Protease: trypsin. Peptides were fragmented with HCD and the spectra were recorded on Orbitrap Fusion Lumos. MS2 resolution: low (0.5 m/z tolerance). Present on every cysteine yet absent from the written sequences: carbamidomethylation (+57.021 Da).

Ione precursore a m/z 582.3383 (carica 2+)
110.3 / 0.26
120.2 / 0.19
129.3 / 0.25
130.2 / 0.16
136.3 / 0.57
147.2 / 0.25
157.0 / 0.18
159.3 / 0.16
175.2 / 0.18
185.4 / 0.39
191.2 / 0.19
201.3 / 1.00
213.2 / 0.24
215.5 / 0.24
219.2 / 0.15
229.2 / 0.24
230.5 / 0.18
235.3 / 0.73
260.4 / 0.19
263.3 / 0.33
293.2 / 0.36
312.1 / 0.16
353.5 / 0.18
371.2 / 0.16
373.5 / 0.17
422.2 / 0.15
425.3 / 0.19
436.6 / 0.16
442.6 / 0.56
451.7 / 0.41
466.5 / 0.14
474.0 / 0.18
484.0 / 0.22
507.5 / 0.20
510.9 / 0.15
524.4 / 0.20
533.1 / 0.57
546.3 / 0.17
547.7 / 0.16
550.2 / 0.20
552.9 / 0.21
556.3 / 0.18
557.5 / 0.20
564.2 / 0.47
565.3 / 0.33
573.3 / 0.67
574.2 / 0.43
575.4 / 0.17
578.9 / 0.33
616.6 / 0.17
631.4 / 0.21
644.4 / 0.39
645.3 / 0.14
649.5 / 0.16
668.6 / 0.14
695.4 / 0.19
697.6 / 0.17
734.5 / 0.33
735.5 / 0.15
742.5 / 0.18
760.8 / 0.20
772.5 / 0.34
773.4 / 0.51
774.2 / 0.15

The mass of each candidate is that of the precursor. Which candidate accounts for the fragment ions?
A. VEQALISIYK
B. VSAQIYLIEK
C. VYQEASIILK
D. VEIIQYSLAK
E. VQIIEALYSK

Best fit: C

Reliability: confident, 99%
Labelled peaks:
a(2) 235.3
Imm-Y 136.3
y(9)^2 533.1
y(7) 773.4
y(8)^2 451.7
y(6) 644.4
b(2) 263.3
y(1) 147.2
y(6)+i 645.3